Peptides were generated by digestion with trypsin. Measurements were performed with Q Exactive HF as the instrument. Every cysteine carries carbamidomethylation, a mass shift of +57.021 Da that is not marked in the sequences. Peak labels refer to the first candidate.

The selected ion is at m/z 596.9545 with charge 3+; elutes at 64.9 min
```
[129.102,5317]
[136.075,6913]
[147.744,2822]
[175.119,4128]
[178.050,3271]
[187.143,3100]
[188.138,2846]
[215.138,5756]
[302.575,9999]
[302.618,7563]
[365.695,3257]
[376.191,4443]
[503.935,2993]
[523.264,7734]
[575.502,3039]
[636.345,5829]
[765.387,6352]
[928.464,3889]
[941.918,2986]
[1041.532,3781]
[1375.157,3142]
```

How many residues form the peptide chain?
The peptide is 14 residues long.

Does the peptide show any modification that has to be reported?
Yes. Modification entry: oxidation on M4.

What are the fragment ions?
175.12 = y1, 376.19 = y3, 523.26 = y4, 636.35 = y5, 765.39 = y6, 1041.53 = y8, 215.14 = a2, 136.08 = immonium Y

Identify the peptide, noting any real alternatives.
  LEDM[+15.9949]DKLYELFSNR	0.99